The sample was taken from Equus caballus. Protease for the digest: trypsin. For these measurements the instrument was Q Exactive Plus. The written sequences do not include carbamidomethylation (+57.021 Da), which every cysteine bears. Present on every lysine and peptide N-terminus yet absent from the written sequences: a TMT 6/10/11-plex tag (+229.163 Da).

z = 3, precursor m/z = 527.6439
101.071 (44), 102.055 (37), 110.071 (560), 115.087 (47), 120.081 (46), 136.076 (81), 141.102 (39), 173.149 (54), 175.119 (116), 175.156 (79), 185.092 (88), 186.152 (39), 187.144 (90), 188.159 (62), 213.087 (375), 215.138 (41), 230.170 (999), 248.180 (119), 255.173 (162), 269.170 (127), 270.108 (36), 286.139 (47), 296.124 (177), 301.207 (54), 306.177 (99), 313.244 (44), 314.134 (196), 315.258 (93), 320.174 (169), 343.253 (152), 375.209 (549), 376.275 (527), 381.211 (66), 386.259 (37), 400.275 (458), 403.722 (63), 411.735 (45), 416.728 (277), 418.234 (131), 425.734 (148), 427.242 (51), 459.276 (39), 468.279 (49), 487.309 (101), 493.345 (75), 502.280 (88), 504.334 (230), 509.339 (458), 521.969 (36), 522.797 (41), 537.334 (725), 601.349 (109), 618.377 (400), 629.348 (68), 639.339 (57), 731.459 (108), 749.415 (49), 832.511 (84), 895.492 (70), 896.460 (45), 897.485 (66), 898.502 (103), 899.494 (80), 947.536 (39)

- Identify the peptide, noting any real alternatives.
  {"LGHPDTLNQK": 0.99}

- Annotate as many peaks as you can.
  immonium Q: 101.071
immonium H: 110.071
int PD-28: 185.092
int TL-28: 187.144
int PD: 213.087
int TL: 215.138
whole tag: 230.170
b3(2+): 269.170
int PDT-18: 296.124
int PDT: 314.134
a1: 315.258
b1: 343.253
b5(2+): 375.209
y1: 376.275
b2: 400.275
b6-18(2+): 416.728
b6(2+): 425.734
y2-17: 487.309
y2: 504.334
a3: 509.339
parent-17(3+): 521.969
y7(2+): 522.797
b3: 537.334
y3-17: 601.349
y3: 618.377
y4: 731.459
b5: 749.415
y5: 832.511
y6: 947.536

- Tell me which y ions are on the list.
  y1, y2, y3, y4, y5, y6 and y7.